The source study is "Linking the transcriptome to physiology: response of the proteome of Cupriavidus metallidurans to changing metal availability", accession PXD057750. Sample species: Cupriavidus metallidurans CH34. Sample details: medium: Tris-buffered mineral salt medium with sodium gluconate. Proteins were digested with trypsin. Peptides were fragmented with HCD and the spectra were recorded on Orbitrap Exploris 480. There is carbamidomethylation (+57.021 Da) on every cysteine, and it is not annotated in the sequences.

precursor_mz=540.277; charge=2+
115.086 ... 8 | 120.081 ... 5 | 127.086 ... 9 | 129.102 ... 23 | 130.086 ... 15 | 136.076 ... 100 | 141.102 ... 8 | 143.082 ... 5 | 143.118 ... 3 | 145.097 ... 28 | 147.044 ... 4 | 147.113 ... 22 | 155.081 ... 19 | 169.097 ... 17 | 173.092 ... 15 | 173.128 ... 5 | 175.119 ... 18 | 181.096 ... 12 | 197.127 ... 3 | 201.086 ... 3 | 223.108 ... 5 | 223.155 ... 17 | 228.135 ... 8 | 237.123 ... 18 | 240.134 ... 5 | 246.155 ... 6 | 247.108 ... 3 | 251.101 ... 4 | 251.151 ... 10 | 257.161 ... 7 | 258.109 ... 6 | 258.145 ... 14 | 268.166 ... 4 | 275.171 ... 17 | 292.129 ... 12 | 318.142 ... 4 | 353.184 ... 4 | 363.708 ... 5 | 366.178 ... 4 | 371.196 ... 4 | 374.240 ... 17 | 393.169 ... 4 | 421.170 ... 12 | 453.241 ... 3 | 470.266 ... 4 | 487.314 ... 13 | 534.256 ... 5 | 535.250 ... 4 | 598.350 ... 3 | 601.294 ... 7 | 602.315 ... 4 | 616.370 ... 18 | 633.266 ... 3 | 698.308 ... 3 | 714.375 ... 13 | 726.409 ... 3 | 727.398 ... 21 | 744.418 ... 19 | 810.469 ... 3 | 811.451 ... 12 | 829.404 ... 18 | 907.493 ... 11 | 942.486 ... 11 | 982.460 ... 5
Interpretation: HLDLPEEAR
ID confidence: 99%
Intensity explained: 16% | Protein match: Acyl-CoA synthetase (AMP-forming)/AMP-acid ligase II (Rmet_1863, Q1LM84) | Location: 338-346 | Taxon: Cupriavidus metallidurans | Neutral mass: 1078.539 Da | Residues the ladder does not order: P5-E6
Peak assignments: 175.119 = y1; 223.155 = a2; 240.134 = b4++; 246.155 = y2; 251.151 = b2; 353.184 = b6++; 366.178 = b3; 601.294 = y5; 714.375 = y6; 829.404 = y7; 942.486 = y8